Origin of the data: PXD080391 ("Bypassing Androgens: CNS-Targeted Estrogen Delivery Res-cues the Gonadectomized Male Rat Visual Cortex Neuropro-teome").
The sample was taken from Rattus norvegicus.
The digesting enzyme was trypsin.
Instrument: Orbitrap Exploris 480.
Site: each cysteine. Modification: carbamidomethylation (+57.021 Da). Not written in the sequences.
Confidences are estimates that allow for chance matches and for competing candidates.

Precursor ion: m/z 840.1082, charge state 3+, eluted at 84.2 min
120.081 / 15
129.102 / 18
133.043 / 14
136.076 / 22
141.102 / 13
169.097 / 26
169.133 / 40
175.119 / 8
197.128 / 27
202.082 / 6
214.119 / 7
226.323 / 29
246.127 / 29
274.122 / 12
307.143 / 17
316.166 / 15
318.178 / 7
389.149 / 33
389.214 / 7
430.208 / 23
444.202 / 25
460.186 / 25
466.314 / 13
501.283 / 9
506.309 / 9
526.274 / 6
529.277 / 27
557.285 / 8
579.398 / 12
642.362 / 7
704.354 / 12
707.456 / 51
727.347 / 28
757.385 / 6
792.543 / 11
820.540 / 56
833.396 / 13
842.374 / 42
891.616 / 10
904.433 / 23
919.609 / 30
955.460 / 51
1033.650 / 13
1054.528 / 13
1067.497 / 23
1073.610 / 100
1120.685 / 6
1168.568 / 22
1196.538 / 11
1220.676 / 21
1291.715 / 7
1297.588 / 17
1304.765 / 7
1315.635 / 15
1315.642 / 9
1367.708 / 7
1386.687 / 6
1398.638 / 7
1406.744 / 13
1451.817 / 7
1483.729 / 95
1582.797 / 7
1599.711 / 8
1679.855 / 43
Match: RPLVLQLVNSTTEYAEFLHCK (99%)
Molecular formula: C113H180N30O33S; Calculated monoisotopic mass: 2517.3050 Da; Intensity explained: 35%; Bonds covered: 16 of 20; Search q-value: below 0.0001
Peak identities: 120.081 Imm-F | 129.102 y1-18 | 133.043 Imm-C(cam) | 136.076 Imm-Y | 175.119 b3-18(2+) | 307.143 y2 | 444.202 y3 | 466.314 b4 | 557.285 y4 | 579.398 b5 | 704.354 y5 | 707.456 b6 | 792.543 a7 | 820.540 b7 | 833.396 y6 | 891.616 a8 | 904.433 y7 | 919.609 b8 | 1033.650 b9 | 1067.497 y8 | 1120.685 b10 | 1196.538 y9 | 1297.588 y10 | 1304.765 b12-18 | 1398.638 y11 | 1451.817 b13 | 1599.711 y13